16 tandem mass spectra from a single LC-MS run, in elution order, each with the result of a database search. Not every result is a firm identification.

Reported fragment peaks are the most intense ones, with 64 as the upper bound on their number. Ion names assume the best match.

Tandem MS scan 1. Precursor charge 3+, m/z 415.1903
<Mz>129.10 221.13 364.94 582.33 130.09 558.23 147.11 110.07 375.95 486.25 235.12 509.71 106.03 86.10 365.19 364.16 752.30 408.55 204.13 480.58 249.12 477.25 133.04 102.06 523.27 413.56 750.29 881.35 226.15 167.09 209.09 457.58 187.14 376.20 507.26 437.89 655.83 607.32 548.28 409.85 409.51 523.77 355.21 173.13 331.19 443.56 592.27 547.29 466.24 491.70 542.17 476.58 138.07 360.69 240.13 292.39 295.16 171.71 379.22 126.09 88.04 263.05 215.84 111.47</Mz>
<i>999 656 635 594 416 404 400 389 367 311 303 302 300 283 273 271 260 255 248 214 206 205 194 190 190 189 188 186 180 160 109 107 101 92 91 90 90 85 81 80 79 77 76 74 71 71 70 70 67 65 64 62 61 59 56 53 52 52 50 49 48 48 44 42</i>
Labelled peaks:
147.11	y1
204.13	y2
364.16	y3
477.25	y4
592.27	y5
752.30	y6
881.35	y7
509.71	y8²⁺
558.23	y9²⁺
226.15	b2
129.10	y1-H2O
130.09	y1-NH3
750.29	b6-NH3
409.51	precursor-NH3³⁺
542.17	int HEC[+57.0215]D
86.10	imm. L/I
88.04	imm. D
102.06	imm. E
110.07	imm. H
133.04	imm. C(cam)
409.85	precursor-NH3³⁺+i
Assignment: KPHEC[+57.0215]DLC[+57.0215]GK - 99%
PTMs: carbamidomethylation on C5 and carbamidomethylation on C8; Share of listed intensity explained: 45%; Species: Homo sapiens

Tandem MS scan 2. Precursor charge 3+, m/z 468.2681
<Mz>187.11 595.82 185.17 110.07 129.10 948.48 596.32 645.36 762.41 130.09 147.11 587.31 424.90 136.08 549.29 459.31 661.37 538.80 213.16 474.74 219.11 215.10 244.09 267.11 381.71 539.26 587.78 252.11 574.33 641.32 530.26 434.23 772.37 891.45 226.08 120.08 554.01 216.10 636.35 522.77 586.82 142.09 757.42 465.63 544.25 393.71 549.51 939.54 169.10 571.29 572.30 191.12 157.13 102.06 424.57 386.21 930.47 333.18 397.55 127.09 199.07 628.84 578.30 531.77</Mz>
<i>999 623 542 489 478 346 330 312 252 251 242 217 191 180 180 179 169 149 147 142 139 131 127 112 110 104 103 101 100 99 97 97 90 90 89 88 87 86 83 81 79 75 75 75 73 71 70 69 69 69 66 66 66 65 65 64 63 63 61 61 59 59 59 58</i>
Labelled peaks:
147.11	y1
333.18	y3
434.23	y4
571.29	y5
939.54	y8
538.80	y9²⁺
595.82	y10²⁺
397.55	y10³⁺
645.36	y11²⁺
213.16	b2
628.84	b11²⁺
129.10	y1-H2O
130.09	y1-NH3
586.82	y10-H2O²⁺
587.31	y10-NH3²⁺
636.35	y11-H2O²⁺
185.17	a2
102.06	imm. E
110.07	imm. H
Assignment: LVNHIRVHTGEK - 65%; alternatively LVNHLRVHTGEK - 35%
Leucine and isoleucine cannot be told apart here.

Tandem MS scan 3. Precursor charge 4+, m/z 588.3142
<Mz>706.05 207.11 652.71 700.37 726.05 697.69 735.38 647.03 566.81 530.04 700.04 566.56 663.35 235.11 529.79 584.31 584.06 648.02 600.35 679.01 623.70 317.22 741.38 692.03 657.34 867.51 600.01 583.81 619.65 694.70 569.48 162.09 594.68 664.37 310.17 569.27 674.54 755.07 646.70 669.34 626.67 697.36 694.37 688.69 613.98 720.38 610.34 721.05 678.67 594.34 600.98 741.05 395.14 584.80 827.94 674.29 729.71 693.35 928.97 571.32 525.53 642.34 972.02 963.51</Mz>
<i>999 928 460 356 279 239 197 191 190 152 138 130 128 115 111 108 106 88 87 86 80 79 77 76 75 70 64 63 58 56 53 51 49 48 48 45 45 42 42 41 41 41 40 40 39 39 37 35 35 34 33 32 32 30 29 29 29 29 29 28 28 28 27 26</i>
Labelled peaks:
317.22	y3
697.36	y6
600.01	y15³⁺
623.70	y16³⁺
652.71	y17³⁺
706.05	y18³⁺
529.79	y18⁴⁺
755.07	y19³⁺
566.56	y19⁴⁺
235.11	b2
395.14	b3
678.67	b17³⁺
697.69	b18³⁺
735.38	b19³⁺
664.37	y11-NH3²⁺
207.11	a2
583.81	precursor-H2O⁴⁺
584.06	precursor-NH3⁴⁺
530.04	y18⁴⁺+i
566.81	y19⁴⁺+i
584.31	precursor-NH3⁴⁺+i
600.35	y15³⁺+i
Assignment: SFC[+57.0215]SAPSLRRHVRVNHEGIK - 90%
PTMs: carbamidomethylation on C3; Share of listed intensity explained: 61%; Species: Homo sapiens

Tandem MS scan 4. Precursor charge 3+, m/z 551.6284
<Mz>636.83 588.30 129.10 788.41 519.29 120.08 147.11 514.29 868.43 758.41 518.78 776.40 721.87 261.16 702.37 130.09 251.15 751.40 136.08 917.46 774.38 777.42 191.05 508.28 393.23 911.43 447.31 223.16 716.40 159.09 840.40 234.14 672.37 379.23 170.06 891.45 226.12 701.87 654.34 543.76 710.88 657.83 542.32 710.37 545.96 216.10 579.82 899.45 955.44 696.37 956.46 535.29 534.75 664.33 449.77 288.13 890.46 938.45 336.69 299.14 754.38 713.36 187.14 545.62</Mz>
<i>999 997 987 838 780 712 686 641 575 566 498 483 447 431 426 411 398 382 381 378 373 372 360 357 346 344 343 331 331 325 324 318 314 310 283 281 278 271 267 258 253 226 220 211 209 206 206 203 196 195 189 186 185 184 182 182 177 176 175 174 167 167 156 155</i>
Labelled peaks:
147.11	y1
234.14	y2
868.43	y7
701.87	y11²⁺
758.41	y12²⁺
251.15	b2
672.37	b5
336.69	b5²⁺
393.23	b6²⁺
449.77	b7²⁺
514.29	b8²⁺
579.82	b9²⁺
636.83	b10²⁺
710.37	b11²⁺
129.10	y1-H2O
130.09	y1-NH3
223.16	a2
545.62	precursor-H2O³⁺
545.96	precursor-NH3³⁺
120.08	imm. F
702.37	y11²⁺+i
Assignment: HLQRHILEMNFSK - 99%
PTMs: none; Share of listed intensity explained: 40%; Species: Homo sapiens

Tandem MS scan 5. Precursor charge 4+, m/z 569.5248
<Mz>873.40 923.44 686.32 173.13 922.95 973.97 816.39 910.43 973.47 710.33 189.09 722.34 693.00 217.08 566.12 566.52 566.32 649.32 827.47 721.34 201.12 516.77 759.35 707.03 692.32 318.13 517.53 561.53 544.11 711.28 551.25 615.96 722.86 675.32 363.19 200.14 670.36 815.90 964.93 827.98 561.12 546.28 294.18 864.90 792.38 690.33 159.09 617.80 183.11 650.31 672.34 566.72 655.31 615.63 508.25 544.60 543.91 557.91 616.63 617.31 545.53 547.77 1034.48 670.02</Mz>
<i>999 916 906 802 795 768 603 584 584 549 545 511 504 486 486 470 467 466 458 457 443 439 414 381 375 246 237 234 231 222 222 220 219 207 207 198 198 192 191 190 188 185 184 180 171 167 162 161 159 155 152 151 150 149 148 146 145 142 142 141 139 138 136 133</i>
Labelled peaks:
363.19	y3
551.25	y5
711.28	y6
759.35	y13²⁺
815.90	y14²⁺
873.40	y15²⁺
922.95	y16²⁺
615.63	y16³⁺
973.47	y17²⁺
649.32	y17³⁺
692.32	y18³⁺
721.34	y19³⁺
201.12	b2
710.33	b19³⁺
864.90	y15-NH3²⁺
183.11	b2-H2O
173.13	a2
318.13	int SET
615.96	y16³⁺+i
973.97	y17²⁺+i
Assignment: LSETVDLVRQTGHQC[+57.0215]GMSEK - 99%
PTMs: carbamidomethylation on C15; Share of listed intensity explained: 40%; Species: Homo sapiens

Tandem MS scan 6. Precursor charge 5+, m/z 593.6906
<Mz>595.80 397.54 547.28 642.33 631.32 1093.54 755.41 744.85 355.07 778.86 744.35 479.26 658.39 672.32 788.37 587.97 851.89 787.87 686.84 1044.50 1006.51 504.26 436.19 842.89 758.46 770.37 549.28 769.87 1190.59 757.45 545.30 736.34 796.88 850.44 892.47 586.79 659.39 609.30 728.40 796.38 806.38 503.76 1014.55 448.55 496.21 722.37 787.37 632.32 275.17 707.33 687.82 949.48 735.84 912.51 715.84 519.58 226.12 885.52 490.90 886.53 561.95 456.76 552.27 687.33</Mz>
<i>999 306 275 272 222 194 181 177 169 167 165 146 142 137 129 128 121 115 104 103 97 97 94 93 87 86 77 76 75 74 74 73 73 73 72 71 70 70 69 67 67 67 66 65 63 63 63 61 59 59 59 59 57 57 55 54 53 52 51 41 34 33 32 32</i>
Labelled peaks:
275.17	y3
479.26	y5
642.33	y6
755.41	y7
892.47	y8
949.48	y9
1006.51	y10
503.76	y10²⁺
1093.54	y11
547.28	y11²⁺
1190.59	y12
595.80	y12²⁺
397.54	y12³⁺
631.32	y13²⁺
496.21	b4
609.30	b5
722.37	b6
850.44	b7
586.79	b10²⁺
672.32	b12²⁺
448.55	b12³⁺
715.84	b13²⁺
744.35	b14²⁺
787.87	b15²⁺
851.89	b16²⁺
686.84	y14-NH3²⁺
226.12	b2-H2O
707.33	b13-NH3²⁺
735.84	b14-NH3²⁺
778.86	b15-H2O²⁺
842.89	b16-H2O²⁺
436.19	int PSGGH
549.28	int PSGGHL
504.26	y10²⁺+i
736.34	b14-NH3²⁺+i
744.85	b14²⁺+i
Assignment: DKHDLLQGHQNGSGSQAPSGGHLYGFGAK via the M+1 peak - 90%
PTMs: none; Share of listed intensity explained: 71%; Species: Homo sapiens

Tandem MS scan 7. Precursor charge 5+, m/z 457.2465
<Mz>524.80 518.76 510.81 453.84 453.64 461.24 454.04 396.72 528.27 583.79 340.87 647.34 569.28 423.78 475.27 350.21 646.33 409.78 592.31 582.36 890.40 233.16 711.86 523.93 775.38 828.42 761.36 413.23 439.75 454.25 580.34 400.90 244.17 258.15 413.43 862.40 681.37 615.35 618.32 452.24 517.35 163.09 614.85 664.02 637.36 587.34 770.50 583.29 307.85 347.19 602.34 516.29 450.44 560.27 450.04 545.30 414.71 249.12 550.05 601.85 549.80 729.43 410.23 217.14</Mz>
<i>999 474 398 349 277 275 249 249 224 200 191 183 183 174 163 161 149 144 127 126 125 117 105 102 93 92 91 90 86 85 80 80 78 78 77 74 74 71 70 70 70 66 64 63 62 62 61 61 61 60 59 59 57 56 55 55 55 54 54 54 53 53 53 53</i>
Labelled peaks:
347.19	y3
396.72	y7²⁺
461.24	y8²⁺
518.76	y9²⁺
569.28	y10²⁺
439.75	b7²⁺
475.27	b8²⁺
524.80	b9²⁺
350.21	b9³⁺
681.37	b12²⁺
258.15	y2-H2O
452.24	y8-H2O²⁺
560.27	y10-H2O²⁺
516.29	b9-NH3²⁺
614.85	b11-H2O²⁺
453.64	precursor-H2O⁵⁺
453.84	precursor-NH3⁵⁺
454.04	precursor-NH3⁵⁺+i
454.25	precursor-NH3⁵⁺+2i
615.35	b11-H2O²⁺+i
Assignment: SDLRHLRAVPTDEARAFAEK - 90%
PTMs: none; Share of listed intensity explained: 48%

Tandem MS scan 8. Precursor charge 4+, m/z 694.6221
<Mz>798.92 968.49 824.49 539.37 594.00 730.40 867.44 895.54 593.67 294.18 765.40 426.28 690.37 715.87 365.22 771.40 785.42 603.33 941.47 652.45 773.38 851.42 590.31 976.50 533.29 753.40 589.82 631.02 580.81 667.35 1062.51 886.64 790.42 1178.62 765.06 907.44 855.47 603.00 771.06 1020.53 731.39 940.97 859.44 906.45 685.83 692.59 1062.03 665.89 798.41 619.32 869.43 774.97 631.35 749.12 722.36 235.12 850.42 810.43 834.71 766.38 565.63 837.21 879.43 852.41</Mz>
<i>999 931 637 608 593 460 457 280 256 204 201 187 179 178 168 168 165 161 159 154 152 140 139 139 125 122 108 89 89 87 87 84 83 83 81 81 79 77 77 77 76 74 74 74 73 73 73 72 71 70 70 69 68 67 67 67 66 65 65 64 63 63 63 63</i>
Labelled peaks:
294.18	y2
365.22	y3
753.40	y7
810.43	y8
867.44	y9
968.49	y10
1178.62	y12
589.82	y12²⁺
426.28	b4
539.37	b5
652.45	b6
824.49	b8
895.54	b9
730.40	b13²⁺
798.92	b14²⁺
603.00	b16³⁺
771.06	b22³⁺
850.42	y9-NH3
580.81	y12-H2O²⁺
790.42	b14-NH3²⁺
235.12	int HP
590.31	y12²⁺+i
603.33	b16³⁺+i
771.40	b22³⁺+i
851.42	y9-NH3+i
Assignment: RGVLLLGDAYNMRHPLTGGGMTVAFK via the M+1 peak - 90%
PTMs: none; Share of listed intensity explained: 60%; Species: Homo sapiens

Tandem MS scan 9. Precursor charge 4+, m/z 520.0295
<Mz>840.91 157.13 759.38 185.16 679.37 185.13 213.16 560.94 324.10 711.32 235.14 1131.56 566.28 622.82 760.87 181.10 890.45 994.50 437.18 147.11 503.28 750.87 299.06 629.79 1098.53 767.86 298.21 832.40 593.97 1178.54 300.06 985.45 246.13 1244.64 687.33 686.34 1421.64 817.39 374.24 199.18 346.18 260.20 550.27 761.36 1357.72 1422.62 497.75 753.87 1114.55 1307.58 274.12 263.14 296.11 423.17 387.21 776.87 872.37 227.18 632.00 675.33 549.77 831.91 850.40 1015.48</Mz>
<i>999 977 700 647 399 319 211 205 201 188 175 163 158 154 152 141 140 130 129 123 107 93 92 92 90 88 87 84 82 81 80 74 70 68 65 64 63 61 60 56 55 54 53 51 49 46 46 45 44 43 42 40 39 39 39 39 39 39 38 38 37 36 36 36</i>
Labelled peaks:
147.11	y1
260.20	y2
374.24	y3
503.28	y4
675.33	y6
994.50	y8
497.75	y8²⁺
1131.56	y9
566.28	y9²⁺
1244.64	y10
622.82	y10²⁺
1357.72	y11
679.37	y11²⁺
759.38	y12²⁺
840.91	y13²⁺
560.94	y13³⁺
890.45	y14²⁺
593.97	y14³⁺
185.13	b2
298.21	b3
750.87	y12-NH3²⁺
831.91	y13-H2O²⁺
832.40	y13-NH3²⁺
157.13	a2
185.16	int LV-CO
199.18	int IL-CO
213.16	int LV
227.18	int IL
235.14	int VY-CO
246.13	int C[+57.0215]L-CO
263.14	int VY
274.12	int C[+57.0215]L
296.11	int YC[+57.0215]-CO
324.10	int YC[+57.0215]
387.21	int C[+57.0215]LL
423.17	int VYC[+57.0215]
437.18	int YC[+57.0215]L
550.27	int YC[+57.0215]LL
Assignment: AILVYC[+57.0215]LLHYRGDENIK - 99%
PTMs: carbamidomethylation on C6; Share of listed intensity explained: 79%; Species: Homo sapiens

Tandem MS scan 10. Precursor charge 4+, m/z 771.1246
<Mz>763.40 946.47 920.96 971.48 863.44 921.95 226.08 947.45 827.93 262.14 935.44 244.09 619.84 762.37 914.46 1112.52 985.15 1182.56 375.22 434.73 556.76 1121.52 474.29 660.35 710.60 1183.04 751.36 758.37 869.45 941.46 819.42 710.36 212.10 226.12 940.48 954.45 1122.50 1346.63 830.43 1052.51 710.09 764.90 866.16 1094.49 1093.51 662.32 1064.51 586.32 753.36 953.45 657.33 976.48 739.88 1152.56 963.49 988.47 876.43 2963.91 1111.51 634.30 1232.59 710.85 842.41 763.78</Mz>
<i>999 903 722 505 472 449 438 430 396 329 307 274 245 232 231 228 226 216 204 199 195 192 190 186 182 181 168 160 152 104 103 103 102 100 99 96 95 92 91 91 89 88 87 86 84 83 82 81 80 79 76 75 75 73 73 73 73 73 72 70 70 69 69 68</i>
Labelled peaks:
262.14	y2
375.22	y3
474.29	y4
660.35	y6
763.40	y13²⁺
827.93	y14²⁺
863.44	y15²⁺
920.96	y16²⁺
971.48	y17²⁺
1064.51	y18²⁺
1121.52	y19²⁺
946.47	y24³⁺
244.09	b2
953.45	b8
819.42	y14-NH3²⁺
1112.52	y19-H2O²⁺
226.08	b2-H2O
935.44	b8-H2O
1122.50	b9-NH3
212.10	int NP
710.36	int PNLRDN
954.45	b8+i
Assignment: ENPNLRDNWTDAEGYYRVNIGEVLDK via the M+1 peak - 90%
PTMs: none; Share of listed intensity explained: 56%; Species: Homo sapiens

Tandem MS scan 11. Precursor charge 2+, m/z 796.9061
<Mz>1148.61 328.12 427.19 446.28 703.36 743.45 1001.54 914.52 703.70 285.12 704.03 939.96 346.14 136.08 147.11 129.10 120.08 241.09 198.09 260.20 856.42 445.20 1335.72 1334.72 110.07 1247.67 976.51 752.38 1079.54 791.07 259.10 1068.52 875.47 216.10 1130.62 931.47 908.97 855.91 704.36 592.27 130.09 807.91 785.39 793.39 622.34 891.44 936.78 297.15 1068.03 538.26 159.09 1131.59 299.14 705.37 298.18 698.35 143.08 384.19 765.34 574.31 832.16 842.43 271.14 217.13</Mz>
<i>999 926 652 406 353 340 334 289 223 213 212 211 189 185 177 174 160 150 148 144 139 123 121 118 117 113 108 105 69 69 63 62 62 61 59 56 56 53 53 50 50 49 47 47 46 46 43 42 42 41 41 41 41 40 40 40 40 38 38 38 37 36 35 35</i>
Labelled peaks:
147.11	y1
260.20	y2
446.28	y3
743.45	y6
914.52	y8
1001.54	y9
1148.61	y10
1247.67	y11
1334.72	y12
259.10	b2
346.14	b3
445.20	b4
592.27	b5
129.10	y1-H2O
130.09	y1-NH3
1131.59	y10-NH3
241.09	b2-H2O
328.12	b3-H2O
427.19	b4-H2O
198.09	int QS-H2O
216.10	int QS
298.18	int PSI
120.08	imm. F
159.09	imm. W
1335.72	y12+i
Assignment: [+43.0058]-SQSVFSGNPSIWLK - 99%
PTMs: carbamylation on the N-terminus; Share of listed intensity explained: 65%; Species: Homo sapiens

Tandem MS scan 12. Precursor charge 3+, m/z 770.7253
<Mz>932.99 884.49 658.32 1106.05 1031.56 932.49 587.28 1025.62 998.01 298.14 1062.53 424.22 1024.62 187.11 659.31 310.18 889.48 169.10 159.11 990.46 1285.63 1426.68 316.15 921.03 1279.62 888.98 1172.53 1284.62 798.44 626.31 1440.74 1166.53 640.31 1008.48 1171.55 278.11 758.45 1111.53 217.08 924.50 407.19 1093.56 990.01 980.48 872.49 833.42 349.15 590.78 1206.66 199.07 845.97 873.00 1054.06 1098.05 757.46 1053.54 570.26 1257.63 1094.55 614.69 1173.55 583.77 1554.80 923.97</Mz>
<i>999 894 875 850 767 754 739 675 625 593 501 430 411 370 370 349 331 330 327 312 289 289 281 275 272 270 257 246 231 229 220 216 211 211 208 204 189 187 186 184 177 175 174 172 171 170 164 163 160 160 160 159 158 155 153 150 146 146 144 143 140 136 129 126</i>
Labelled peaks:
310.18	y2
424.22	y3
587.28	y4
658.32	y5
884.49	y7
1031.56	y8
888.98	y14²⁺
932.49	y15²⁺
998.01	y16²⁺
1062.53	y17²⁺
1106.05	y18²⁺
187.11	b2
316.15	b3
1166.53	b10
583.77	b10²⁺
1279.62	b11
640.31	b11²⁺
1426.68	b12
407.19	y3-NH3
570.26	y4-NH3
923.97	y15-NH3²⁺
1053.54	y17-H2O²⁺
169.10	b2-H2O
298.14	b3-H2O
159.11	a2
199.07	int SE-H2O
217.08	int SE
278.11	int YN
349.15	int AYN
889.48	y14²⁺+i
932.99	y15²⁺+i
Assignment: VSEMSSFQRNLFILAYNYK - 99%
PTMs: none; Share of listed intensity explained: 64%; Species: Homo sapiens

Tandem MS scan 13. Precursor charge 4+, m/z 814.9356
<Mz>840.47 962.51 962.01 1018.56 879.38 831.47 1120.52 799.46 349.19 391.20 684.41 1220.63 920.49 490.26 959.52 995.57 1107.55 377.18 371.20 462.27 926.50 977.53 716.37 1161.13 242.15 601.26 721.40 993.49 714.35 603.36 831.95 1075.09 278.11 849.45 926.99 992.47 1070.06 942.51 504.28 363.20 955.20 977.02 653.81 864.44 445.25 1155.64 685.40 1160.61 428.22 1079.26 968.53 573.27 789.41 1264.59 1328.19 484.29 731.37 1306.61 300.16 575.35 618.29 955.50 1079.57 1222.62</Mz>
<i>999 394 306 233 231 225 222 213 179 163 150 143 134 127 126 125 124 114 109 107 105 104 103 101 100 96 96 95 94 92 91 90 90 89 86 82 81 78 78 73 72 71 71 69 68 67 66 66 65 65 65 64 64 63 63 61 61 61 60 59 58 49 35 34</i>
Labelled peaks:
371.20	y3
484.29	y4
684.41	y6
831.47	y7
959.52	y8
1155.64	y10
840.47	y15²⁺
926.50	y17²⁺
962.01	y18²⁺
1018.56	y19²⁺
1075.09	y20²⁺
1160.61	y22²⁺
377.18	b4
490.26	b5
603.36	b6
789.41	b8
993.49	b10
1107.55	b11
1220.63	b12
942.51	y8-NH3
831.95	y15-NH3²⁺
349.19	a4
462.27	a5
575.35	a6
242.15	int IAG
278.11	int GGY
300.16	int LGE
428.22	int PRSS
962.51	y18²⁺+i
Assignment: VGGYILGEFGNLIAGDPRSSPPVQFSLLHSK via the M+1 peak - 90%
PTMs: none; Share of listed intensity explained: 59%; Species: Homo sapiens

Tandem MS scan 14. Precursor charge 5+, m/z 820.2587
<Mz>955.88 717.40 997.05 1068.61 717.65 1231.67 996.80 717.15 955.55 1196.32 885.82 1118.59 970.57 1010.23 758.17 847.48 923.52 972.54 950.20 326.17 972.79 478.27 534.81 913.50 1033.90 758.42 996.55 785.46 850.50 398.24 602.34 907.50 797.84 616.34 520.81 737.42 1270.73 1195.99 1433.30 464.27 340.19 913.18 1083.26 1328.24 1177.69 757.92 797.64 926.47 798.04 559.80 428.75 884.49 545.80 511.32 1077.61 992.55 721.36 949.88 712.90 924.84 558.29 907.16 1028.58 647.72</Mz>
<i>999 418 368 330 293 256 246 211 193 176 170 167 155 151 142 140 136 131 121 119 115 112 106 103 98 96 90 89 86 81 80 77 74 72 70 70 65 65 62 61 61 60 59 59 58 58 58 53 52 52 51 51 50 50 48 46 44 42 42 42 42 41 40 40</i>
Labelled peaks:
785.46	y6
970.57	y15²⁺
1077.61	y17²⁺
1177.69	y19²⁺
1270.73	y20²⁺
847.48	y20³⁺
1328.24	y21²⁺
885.82	y21³⁺
923.52	y22³⁺
1433.30	y23²⁺
955.88	y23³⁺
1010.23	y24³⁺
1033.90	y25³⁺
1195.99	y29³⁺
511.32	b5
737.42	b7
850.50	b8
1068.61	b10
534.81	b10²⁺
1231.67	b11
616.34	b11²⁺
712.90	b13-NH3²⁺
326.17	int PLD
340.19	int PEL
398.24	int PTAK
558.29	int PELFA
721.36	int PELFAY
1196.32	y29³⁺+i
Assignment: IPTAKPELFAYPLDWSIVDSILMERRIRPWINKK via the M+1 peak - 90%
PTMs: none; Share of listed intensity explained: 49%; Species: Homo sapiens

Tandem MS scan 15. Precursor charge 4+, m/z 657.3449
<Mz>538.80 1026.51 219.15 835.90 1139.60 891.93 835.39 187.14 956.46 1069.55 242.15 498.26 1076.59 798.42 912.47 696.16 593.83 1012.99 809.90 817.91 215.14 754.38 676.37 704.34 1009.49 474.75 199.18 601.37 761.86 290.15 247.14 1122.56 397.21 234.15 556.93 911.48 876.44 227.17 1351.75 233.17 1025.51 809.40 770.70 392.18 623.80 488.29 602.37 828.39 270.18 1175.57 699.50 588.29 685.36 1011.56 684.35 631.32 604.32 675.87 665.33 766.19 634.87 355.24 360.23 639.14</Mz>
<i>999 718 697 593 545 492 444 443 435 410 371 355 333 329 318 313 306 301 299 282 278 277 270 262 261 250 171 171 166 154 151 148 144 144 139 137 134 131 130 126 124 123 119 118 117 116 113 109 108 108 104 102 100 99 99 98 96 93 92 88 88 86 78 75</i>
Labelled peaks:
1076.59	y8
538.80	y8²⁺
704.34	y11²⁺
761.86	y12²⁺
835.39	y13²⁺
891.93	y14²⁺
956.46	y15²⁺
1012.99	y16²⁺
1069.55	y17²⁺
247.14	b2
360.23	b3
488.29	b4
601.37	b5
676.37	y5-H2O
219.15	a2
355.24	int LQL
392.18	int DYL
835.90	y13²⁺+i
Assignment: FVLQLLELFDSEDPRERDYLK via the M+1 peak - 90%
PTMs: none; Share of listed intensity explained: 41%; Species: Homo sapiens

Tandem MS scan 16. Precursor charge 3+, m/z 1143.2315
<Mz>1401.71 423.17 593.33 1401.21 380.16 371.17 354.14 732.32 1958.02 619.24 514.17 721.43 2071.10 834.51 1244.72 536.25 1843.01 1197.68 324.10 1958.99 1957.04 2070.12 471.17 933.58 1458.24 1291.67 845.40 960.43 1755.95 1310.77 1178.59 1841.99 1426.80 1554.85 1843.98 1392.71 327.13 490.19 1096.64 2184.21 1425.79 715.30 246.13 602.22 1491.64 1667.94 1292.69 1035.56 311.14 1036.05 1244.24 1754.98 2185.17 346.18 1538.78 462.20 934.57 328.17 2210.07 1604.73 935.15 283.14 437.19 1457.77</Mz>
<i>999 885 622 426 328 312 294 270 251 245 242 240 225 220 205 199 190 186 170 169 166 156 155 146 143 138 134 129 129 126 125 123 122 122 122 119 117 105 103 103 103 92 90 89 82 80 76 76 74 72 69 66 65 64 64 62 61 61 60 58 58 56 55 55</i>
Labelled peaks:
593.33	y5
721.43	y6
834.51	y7
933.58	y8
1096.64	y9
1197.68	y10
1310.77	y11
1425.79	y12
1554.85	y13
1667.94	y14
1754.98	y15
1841.99	y16
1957.04	y17
2070.12	y18
1035.56	y18²⁺
1401.21	y24²⁺
1457.77	y25²⁺
354.14	b2
514.17	b3
1392.71	y24-NH3²⁺
327.13	int PDN
328.17	int PTF-H2O
346.18	int PTF
437.19	int YC[+57.0215]L
490.19	int PDNY
619.24	int PDNYE
732.32	int PDNYEI
1401.71	y24²⁺+i
1843.01	y16+i
Assignment: [+43.0058]-FYC[+57.0215]LPDNYEIIDSSLEDITYVLKPTFTK - 99%
PTMs: carbamylation on the N-terminus and carbamidomethylation on C3; Share of listed intensity explained: 53%; Species: Homo sapiens

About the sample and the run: The sample analysed here came from Homo sapiens. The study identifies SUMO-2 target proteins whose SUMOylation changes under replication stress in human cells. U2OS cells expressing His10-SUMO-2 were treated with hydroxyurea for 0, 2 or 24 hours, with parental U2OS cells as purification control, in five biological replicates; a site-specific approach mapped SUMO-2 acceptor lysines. Experimental condition: strain: U2OS; treatment: hydroxyurea; time: 2 h; extract: His10-SUMO-2 conjugate purification (denaturing). Proteolytic enzyme: trypsin. Fragmentation used: HCD.